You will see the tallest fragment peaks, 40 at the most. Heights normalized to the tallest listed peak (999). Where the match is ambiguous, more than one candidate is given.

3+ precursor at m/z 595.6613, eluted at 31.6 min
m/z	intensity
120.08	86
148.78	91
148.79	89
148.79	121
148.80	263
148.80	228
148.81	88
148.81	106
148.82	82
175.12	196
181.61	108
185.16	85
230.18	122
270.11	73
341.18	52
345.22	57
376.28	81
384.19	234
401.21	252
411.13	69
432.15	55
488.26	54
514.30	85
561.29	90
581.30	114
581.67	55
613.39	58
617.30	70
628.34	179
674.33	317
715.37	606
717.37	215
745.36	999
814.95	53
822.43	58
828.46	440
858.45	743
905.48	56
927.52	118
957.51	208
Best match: (tmt)-EEEGALVISNLPER (0.99)
Mods: a TMT 6/10/11-plex tag on the N-terminus; Elemental formula: C74[13C]4H130N19[15N]O27; Precursor mass error: +5.7 ppm; Bonds covered: 11 of 13; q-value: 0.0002; Taxon: Escherichia coli; Residues the ladder does not order: E1-E2, P12-E13
Matched peaks: y1 (175.12) | y3-NH3 (384.19) | y3 (401.21) | b2 (488.26) | y4 (514.30) | b3 (617.30) | y5 (628.34) | b4 (674.33) | y6 (715.37) | b5 (745.36) | y7 (828.46) | b6 (858.45) | y8 (927.52) | b7 (957.51)

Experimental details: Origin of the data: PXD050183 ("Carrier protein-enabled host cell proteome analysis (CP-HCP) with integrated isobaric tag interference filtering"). The sample derives from Escherichia coli. DH5-alpha E. coli grown in LB, lysed, trypsin-digested, TMT-labelled and multiplexed with varying carrier proteome and BSA; analysed on Orbitrap Fusion by data-dependent MS2 or SPS-MS3 with real-time search. Recorded for this sample: strain: DH5-alpha; material: cell lysate digest; medium: LB broth. Proteolytic enzyme: trypsin. Run on Orbitrap Fusion, fragmented with HCD.